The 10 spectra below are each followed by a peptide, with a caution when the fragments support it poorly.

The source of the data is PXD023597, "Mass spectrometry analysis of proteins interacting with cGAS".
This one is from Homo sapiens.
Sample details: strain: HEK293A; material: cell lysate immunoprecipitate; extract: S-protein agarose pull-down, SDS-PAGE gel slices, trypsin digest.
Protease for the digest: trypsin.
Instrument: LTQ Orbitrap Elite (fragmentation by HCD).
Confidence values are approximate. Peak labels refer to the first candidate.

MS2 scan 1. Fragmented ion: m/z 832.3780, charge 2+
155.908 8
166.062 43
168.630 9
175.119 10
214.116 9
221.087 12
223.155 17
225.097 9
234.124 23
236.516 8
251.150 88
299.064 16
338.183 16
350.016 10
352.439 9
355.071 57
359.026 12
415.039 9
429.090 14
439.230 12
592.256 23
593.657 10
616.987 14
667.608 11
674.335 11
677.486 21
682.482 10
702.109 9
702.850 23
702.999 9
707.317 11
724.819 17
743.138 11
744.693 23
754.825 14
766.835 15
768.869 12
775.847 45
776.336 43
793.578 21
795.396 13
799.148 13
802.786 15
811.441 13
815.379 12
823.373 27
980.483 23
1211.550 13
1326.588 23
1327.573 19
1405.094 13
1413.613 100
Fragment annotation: y1 (175.119), y3 (439.230), y6 (795.396), y8 (980.483), y10 (1211.550), y12 (1413.613), y12²⁺ (707.317), y13²⁺ (775.847), b2 (251.150), b3 (338.183), b12 (1326.588), y13-H2O²⁺ (766.835), a2 (223.155), prec-H2O²⁺ (823.373), int. HS (225.097)
Leading candidate: IHSDC[Carbamidomethyl]AANQ[Deamidated]QVTYR (confidence 55%); IHSDC[Carbamidomethyl]AANQQ[Deamidated]VTYR (confidence 40%)
Too few site-determining ions to place the modification firmly.
Observed mass: 1662.741 Da

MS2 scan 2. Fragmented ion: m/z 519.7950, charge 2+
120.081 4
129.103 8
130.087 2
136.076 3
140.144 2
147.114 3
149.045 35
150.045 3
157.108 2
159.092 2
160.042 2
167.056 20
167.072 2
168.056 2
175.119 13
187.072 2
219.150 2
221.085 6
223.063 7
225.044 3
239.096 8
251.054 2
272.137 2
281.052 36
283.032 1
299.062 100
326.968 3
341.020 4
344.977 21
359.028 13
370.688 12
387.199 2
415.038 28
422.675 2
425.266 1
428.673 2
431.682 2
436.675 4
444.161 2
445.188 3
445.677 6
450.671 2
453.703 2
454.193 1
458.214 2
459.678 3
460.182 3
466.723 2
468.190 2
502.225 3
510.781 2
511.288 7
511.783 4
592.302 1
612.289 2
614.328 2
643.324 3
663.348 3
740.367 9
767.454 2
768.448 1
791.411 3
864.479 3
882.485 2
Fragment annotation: no assignments
Leading candidate: not identified
Observed mass: 1037.575 Da

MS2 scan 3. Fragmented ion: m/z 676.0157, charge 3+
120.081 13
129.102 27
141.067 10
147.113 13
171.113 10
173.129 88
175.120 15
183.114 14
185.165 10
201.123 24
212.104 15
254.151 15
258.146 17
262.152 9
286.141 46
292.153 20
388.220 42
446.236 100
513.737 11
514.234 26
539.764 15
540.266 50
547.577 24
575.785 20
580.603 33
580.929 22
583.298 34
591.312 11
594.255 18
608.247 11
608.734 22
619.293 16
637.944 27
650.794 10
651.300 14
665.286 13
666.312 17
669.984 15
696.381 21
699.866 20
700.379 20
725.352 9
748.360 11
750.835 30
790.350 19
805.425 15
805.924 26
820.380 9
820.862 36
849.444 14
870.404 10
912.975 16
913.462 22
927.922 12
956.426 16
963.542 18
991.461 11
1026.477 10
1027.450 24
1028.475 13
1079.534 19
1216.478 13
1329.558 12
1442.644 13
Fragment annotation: y1 (147.113), y4 (388.220), y14²⁺ (699.866), y16²⁺ (805.924), y17²⁺ (849.444), y19²⁺ (913.462), b2 (201.123), b3 (258.146), b8 (725.352), y1-H2O (129.102), b2-H2O (183.114), a2 (173.129), Imm-F (120.081)
Leading candidate: SIGASPN[Deamidated]PFSVHTATAVPSGK (confidence 55%); SIGASPNPFSVHTATAVPSGK picked at isotope +1 (confidence 10%)
The extra dalton could be deamidation or an isotope peak.
Observed mass: 2025.025 Da

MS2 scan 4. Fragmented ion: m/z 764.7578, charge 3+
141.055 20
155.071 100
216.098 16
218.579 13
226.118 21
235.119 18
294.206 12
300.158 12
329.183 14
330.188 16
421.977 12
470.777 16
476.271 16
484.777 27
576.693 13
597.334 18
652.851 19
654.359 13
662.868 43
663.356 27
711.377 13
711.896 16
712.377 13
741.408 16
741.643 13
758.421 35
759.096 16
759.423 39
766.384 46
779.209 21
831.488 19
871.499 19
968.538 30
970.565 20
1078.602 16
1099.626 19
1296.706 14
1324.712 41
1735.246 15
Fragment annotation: y6 (758.421), y7 (871.499), y8 (970.565), y9 (1099.626), y11 (1324.712), y11²⁺ (662.868), b2 (235.119), b8 (968.538), b8²⁺ (484.777), b10²⁺ (597.334), b12²⁺ (711.377), y11-NH3²⁺ (654.359), b3-H2O (330.188), b11-H2O²⁺ (652.851), b13-NH3²⁺ (759.423), prec-NH3³⁺ (759.096), int. PQ (226.118)
Leading candidate: HPIKH[Carbamidomethyl]QGLPQEVLNENLLR (confidence 20%); HPIK[Carbamidomethyl]HQGLPQEVLNENLLR (confidence 15%)
Too few site-determining ions to place the modification firmly.
Observed mass: 2291.252 Da

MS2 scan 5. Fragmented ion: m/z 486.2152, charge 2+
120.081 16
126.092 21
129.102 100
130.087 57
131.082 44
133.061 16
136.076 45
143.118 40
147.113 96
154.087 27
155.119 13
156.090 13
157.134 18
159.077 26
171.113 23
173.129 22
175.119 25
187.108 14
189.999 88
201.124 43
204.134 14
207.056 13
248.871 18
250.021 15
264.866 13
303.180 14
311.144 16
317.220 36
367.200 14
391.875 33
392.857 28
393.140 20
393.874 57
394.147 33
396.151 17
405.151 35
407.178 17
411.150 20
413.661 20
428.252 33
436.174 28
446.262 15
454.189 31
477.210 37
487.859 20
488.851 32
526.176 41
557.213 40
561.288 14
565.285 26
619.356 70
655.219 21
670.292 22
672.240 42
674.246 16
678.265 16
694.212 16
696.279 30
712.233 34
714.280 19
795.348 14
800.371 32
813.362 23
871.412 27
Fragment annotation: y1 (147.113), y3 (317.220), y4 (446.262), y5 (561.288), y6 (714.280), y7 (813.362), y7²⁺ (407.178), b2 (159.077), b4 (411.150), b5 (526.176), b6 (655.219), b7 (712.233), y1-H2O (129.102), y1-NH3 (130.087), y4-H2O (428.252), y6-H2O (696.279), y7-H2O (795.348), b4-H2O (393.140), b7-H2O (694.212), a2 (131.082), prec-H2O²⁺ (477.210)
Leading candidate: SAVEDEGLK, carrying an aluminium ion in place of three protons (+23.958 Da) at an undetermined site (confidence 90%)
Observed mass: 970.416 Da

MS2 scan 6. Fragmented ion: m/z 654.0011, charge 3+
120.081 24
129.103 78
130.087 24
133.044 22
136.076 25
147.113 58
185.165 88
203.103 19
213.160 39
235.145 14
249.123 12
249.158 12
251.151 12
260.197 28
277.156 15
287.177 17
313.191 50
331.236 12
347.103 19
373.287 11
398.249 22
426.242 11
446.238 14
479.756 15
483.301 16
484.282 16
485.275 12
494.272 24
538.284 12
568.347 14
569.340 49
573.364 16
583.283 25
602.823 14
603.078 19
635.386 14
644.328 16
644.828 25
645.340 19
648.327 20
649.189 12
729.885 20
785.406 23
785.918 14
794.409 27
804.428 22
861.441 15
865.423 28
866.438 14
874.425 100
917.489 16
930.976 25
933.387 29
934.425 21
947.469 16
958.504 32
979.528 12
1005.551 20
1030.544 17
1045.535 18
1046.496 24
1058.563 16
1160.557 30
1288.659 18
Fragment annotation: y1 (147.113), y2 (260.197), y3 (331.236), y5 (573.364), y7 (861.441), y8 (958.504), y8²⁺ (479.756), y9 (1045.535), y10 (1160.557), y11 (1288.659), y11²⁺ (644.828), y13²⁺ (729.885), y14²⁺ (794.409), y15²⁺ (874.425), y15³⁺ (583.283), b2 (213.160), y1-H2O (129.103), y1-NH3 (130.087), y14-H2O²⁺ (785.406), y15-H2O²⁺ (865.423), a2 (185.165), prec-NH3³⁺ (648.327), int. C[Carbamidomethyl]Q[Deamidated]G (347.103), Imm-C(cam) (133.044)
Leading candidate: VLC[Carbamidomethyl]Q[Deamidated]GLKDSPC[Carbamidomethyl]QLEALK (confidence 99%)
Monoisotopic mass: 1958.9805 Da; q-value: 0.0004; Observed mass: 1958.981 Da

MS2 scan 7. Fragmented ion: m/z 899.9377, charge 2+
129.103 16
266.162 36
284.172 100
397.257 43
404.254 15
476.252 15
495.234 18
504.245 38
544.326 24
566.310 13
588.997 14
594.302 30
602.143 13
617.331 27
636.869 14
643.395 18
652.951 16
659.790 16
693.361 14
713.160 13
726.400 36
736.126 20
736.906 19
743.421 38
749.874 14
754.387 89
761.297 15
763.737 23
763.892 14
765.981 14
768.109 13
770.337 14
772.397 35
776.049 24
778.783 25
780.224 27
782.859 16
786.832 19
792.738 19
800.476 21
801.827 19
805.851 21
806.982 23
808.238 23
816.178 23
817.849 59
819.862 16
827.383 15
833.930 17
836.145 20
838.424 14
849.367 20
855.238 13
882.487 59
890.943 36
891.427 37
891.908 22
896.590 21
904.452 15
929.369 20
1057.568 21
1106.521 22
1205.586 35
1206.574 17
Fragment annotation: y4 (404.254), y8 (904.452), y10 (1106.521), y11 (1205.586), y13²⁺ (749.874), b4 (495.234), b5 (594.302), b6 (693.361), b14²⁺ (770.337), y1-H2O (129.103), a5 (566.310), prec-H2O²⁺ (890.943), prec-NH3²⁺ (891.427)
Leading candidate: GKDH[Carbamidomethyl]VVSDFSEHGSLK (confidence 30%); GK[Carbamidomethyl]DHVVSDFSEHGSLK (confidence 5%)
Too few site-determining ions to place the modification firmly.
Observed mass: 1797.861 Da

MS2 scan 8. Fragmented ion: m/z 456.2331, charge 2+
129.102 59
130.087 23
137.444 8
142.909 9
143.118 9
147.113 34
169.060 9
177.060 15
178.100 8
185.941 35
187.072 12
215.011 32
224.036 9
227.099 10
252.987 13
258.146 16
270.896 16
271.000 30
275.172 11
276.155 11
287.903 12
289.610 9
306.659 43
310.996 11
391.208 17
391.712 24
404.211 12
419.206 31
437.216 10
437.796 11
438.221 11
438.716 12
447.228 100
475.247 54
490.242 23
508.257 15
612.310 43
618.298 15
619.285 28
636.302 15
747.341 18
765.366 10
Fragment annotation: y1 (147.113), y2 (276.155), y3 (404.211), y4 (475.247), y5 (612.310), y5²⁺ (306.659), y7²⁺ (391.712), b2 (187.072), b4 (437.216), b5 (508.257), b6 (636.302), b7 (765.366), y1-H2O (129.102), y1-NH3 (130.087), y2-H2O (258.146), b2-H2O (169.060), b4-H2O (419.206), b5-H2O (490.242), b6-H2O (618.298), b6-NH3 (619.285), b7-H2O (747.341), prec-H2O²⁺ (447.228)
Leading candidate: EGIHAQQ[Deamidated]K (confidence 85%); EGIHAQ[Deamidated]QK (confidence 15%)
Too few site-determining ions to place the modification firmly.
Monoisotopic mass: 910.4508 Da; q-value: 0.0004; Observed mass: 910.452 Da

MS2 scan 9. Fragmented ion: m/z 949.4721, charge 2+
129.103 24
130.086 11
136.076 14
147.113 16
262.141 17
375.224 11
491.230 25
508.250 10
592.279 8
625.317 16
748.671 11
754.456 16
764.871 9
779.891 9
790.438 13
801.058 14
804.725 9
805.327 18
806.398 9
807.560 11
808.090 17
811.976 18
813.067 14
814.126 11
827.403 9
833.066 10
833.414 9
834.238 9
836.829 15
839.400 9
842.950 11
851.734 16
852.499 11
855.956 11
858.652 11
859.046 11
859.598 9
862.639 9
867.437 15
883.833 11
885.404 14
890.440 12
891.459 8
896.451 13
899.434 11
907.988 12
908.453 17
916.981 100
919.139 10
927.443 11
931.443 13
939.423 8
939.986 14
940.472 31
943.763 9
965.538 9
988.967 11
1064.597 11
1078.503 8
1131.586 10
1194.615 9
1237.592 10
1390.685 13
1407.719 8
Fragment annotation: y1 (147.113), y4 (491.230), y5 (592.279), y7 (833.414), y8 (890.440), y10 (1131.586), y12 (1390.685), b5 (508.250), b13 (1407.719), y1-H2O (129.103), y1-NH3 (130.086), prec-H2O²⁺ (940.472)
Leading candidate: DVGVHC[Carbamidomethyl]VLQGLQTPSC[Carbamidomethyl]K (confidence 90%)
Monoisotopic mass: 1896.9186 Da; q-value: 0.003; Observed mass: 1896.930 Da

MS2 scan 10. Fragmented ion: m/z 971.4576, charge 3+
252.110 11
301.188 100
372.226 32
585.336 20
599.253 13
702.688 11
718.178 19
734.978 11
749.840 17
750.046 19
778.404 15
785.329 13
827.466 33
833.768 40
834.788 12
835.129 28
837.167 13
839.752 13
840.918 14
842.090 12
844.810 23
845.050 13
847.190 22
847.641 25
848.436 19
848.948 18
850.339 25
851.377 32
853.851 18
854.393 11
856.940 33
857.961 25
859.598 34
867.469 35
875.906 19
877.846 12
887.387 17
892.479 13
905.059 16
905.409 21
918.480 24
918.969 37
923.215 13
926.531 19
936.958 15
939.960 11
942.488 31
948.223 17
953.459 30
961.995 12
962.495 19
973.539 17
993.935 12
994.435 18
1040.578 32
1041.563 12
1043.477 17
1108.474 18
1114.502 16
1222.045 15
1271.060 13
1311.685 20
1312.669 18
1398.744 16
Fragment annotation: y3 (301.188), y4 (372.226), y6 (585.336), y8 (827.466), y9 (926.531), y10 (1040.578), y13 (1311.685), y14 (1398.744), b2 (252.110), b6 (785.329), b9 (1114.502), b16²⁺ (887.387), b18²⁺ (993.935), b19²⁺ (1043.477), b23²⁺ (1271.060), y17-NH3²⁺ (840.918), b10-H2O²⁺ (599.253), b18²⁺ iso1 (994.435)
Leading candidate: NHKEEM[Oxidation]SQ[Deamidated]LTGQNSGDVNVEINVAPGK (confidence 55%); NHKEEM[Oxidation]SQLTGQ[Deamidated]NSGDVNVEINVAPGK (confidence 15%); NHKEEM[Oxidation]SQLTGQN[Deamidated]SGDVNVEINVAPGK (confidence 15%)
Too few site-determining ions to place the modification firmly.
Observed mass: 2911.351 Da